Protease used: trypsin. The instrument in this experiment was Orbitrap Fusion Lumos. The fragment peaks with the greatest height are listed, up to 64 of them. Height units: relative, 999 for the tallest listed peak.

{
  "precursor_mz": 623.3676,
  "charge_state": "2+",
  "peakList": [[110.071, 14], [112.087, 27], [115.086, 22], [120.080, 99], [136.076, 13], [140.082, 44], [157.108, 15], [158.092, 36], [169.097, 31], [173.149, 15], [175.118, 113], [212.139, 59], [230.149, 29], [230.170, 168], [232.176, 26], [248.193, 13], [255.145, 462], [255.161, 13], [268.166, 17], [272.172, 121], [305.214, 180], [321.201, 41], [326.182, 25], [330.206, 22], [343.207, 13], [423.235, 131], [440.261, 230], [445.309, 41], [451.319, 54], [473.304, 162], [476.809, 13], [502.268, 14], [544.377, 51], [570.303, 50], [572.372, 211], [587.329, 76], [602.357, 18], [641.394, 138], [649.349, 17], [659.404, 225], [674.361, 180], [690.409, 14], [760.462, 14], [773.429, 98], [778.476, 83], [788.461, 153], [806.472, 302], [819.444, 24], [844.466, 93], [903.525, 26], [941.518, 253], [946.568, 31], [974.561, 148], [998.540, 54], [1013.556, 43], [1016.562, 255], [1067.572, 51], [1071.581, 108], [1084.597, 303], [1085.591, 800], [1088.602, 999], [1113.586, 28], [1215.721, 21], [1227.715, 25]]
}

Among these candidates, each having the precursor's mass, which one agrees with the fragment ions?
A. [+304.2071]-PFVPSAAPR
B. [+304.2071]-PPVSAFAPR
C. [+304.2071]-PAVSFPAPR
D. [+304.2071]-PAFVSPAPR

Candidate C. Count the b and y ions that match: 6 for A, 6 for B, 14 for C and 10 for D.

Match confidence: high
Interpreted peaks:
m/z 112.087: imm. R-NH3
m/z 120.080: imm. F
m/z 157.108: y1-H2O+
m/z 158.092: y1-NH3+
m/z 169.097: int. PA
m/z 175.118: y1+
m/z 255.145: y2-NH3+
m/z 272.172: y2+
m/z 305.214: cleaved tag
m/z 326.182: y3-NH3+
m/z 343.207: y3+
m/z 423.235: y4-NH3+
m/z 440.261: y4+
m/z 445.309: a2+
m/z 473.304: b2+
m/z 544.377: a3+
m/z 570.303: y5-NH3+
m/z 572.372: b3+
m/z 587.329: y5+
m/z 641.394: b4-H2O+
m/z 659.404: b4+
m/z 674.361: y6+
m/z 773.429: y7+
m/z 778.476: a5+
m/z 788.461: b5-H2O+
m/z 806.472: b5+
m/z 844.466: y8+
m/z 903.525: b6+
m/z 946.568: a7+
m/z 974.561: b7+